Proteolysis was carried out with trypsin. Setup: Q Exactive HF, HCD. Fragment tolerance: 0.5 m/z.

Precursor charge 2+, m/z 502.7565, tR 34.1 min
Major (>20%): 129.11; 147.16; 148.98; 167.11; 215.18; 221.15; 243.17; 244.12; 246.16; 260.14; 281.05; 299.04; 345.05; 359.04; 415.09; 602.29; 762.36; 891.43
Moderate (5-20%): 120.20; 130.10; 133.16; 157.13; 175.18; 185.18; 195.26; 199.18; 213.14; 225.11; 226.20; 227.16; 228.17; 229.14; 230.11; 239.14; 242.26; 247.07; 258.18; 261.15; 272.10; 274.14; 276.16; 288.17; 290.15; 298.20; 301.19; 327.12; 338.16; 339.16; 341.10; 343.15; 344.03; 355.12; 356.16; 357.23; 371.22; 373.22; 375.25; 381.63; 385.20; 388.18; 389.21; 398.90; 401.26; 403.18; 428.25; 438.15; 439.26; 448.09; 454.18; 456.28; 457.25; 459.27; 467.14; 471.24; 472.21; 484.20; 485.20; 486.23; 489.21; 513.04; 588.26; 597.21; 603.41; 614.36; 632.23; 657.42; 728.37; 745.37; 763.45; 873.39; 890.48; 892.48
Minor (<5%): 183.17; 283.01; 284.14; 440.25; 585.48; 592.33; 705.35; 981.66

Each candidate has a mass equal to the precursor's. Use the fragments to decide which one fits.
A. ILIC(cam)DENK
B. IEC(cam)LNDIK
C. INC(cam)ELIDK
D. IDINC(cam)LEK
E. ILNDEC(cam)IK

B, which is IEC(cam)LNDIK. Matched b and y ions stand at 5 for A, 12 for B, 6 for C, 6 for D and 9 for E.

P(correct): 99%
Peak annotations:
129.11: y1-H2O
147.16: y1
215.18: a2
225.11: b2-H2O
242.26: y2-H2O
243.17: b2
260.14: y2
375.25: y3
385.20: b3-H2O
403.18: b3
471.24: y4-H2O
472.21: y4-NH3
489.21: y4
602.29: y5
603.41: y5 13C
728.37: b6-NH3
745.37: b6 or y6-NH3
762.36: y6
763.45: y6 13C
873.39: y7-H2O
891.43: y7
892.48: y7 13C